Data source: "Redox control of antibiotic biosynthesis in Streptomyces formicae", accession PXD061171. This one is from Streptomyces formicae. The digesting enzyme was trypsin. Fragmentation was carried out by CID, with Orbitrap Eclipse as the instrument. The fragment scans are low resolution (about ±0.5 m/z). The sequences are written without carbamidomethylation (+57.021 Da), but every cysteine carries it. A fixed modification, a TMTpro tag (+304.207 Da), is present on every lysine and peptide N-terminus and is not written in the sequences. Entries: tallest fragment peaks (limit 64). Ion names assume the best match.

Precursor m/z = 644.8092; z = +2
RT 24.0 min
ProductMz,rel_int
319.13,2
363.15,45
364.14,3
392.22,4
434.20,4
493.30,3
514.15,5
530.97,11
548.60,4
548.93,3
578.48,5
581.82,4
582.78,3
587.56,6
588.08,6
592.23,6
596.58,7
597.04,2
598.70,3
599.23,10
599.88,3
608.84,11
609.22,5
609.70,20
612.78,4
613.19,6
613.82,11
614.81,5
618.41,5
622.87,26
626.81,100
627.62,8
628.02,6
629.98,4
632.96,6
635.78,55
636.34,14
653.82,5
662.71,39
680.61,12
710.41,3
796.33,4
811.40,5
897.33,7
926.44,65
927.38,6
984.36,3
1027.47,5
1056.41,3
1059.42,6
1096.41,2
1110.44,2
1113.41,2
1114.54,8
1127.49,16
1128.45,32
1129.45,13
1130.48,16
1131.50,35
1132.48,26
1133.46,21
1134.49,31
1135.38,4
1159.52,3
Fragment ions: 363.15 y3 | 636.34 y6 | 796.33 y7 | 897.33 y8 | 392.22 b1 | 493.30 b2 | 710.41 b4 | 811.40 b5 | 926.44 b6 | 1027.47 b7 | 1114.54 b8 | 1096.41 b8-H2O | 635.78 precursor-H2O++ | 364.14 y3 isotope | 927.38 b6 isotope
Best hit: STCGTDTSR
P(correct): 99%
Cleavages seen: 8 of 8
Species: Streptomyces formicae
Observed mass: 1287.604 Da